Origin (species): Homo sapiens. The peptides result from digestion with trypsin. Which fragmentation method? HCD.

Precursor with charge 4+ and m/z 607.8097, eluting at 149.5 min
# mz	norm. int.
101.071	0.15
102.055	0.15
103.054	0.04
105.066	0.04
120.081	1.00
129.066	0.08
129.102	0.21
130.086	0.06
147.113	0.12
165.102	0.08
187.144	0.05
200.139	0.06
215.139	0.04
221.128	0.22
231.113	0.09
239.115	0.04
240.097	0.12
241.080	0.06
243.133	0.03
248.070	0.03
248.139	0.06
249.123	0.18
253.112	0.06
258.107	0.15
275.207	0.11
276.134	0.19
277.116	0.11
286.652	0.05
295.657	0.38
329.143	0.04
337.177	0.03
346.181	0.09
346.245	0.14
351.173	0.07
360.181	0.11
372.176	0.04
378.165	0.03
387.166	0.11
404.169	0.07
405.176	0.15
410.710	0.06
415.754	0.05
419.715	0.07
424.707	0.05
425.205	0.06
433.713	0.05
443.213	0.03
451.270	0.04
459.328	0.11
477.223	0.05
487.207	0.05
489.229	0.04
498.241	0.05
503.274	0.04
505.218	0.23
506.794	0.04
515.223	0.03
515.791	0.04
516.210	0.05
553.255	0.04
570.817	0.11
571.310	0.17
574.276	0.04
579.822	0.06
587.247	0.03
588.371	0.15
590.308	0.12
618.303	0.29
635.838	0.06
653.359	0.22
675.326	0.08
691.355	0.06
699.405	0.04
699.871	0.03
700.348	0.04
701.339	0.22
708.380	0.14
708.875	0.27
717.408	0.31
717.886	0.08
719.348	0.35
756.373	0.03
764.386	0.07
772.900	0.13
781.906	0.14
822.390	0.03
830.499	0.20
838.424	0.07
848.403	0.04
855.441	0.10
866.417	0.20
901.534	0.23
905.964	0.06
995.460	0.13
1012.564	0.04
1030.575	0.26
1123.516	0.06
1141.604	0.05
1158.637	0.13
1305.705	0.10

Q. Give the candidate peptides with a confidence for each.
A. SC[+57.0215]RTITFEQFQEALEELAKK
Match confidence: very strong, 99%
Next best: nothing close

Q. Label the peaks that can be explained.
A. 147.113 y_1 | 275.207 y_2 | 346.245 y_3 | 459.328 y_4 | 588.371 y_5 | 717.408 y_6 | 830.499 y_7 | 415.754 y_7++ | 901.534 y_8 | 451.270 y_8++ | 1030.575 y_9 | 515.791 y_9++ | 1158.637 y_10 | 579.822 y_10++ | 1305.705 y_11 | 653.359 y_11++ | 781.906 y_13++ | 855.441 y_14++ | 905.964 y_15++ | 248.070 b_2 | 404.169 b_3 | 505.218 b_4 | 253.112 b_4++ | 618.303 b_5 | 719.348 b_6 | 360.181 b_6++ | 866.417 b_7 | 433.713 b_7++ | 995.460 b_8 | 1123.516 b_9 | 129.102 y_1-H2O | 130.086 y_1-NH3 | 699.405 y_6-H2O | 1012.564 y_9-H2O | 1141.604 y_10-NH3 | 570.817 y_10-H2O++ | 571.310 y_10-NH3++ | 708.380 y_12-H2O++ | 708.875 y_12-NH3++ | 772.900 y_13-H2O++ | 487.207 b_4-H2O | 701.339 b_6-H2O | 351.173 b_6-H2O++ | 848.403 b_7-H2O | 424.707 b_7-H2O++ | 489.229 b_8-H2O++ | 553.255 b_9-H2O++ | 477.223 a_4 | 590.308 a_5 | 691.355 a_6 | 838.424 a_7 | 187.144 int. TI-CO | 200.139 int. AK | 215.139 int. TI | 221.128 int. TF-CO | 231.113 int. TF-H2O | 240.097 int. EQ-H2O | 243.133 int. LE | 248.139 int. QF-CO | 249.123 int. TF | 258.107 int. EQ | 276.134 int. QF | 277.116 int. FE | 329.143 int. QEA | 372.176 int. LEE | 378.165 int. TFE | 387.166 int. FEQ-H2O | 405.176 int. FEQ | 443.213 int. EALE | 101.071 imm Q | 102.055 imm E | 120.081 imm F | 425.205 b_7-H2O++ isotope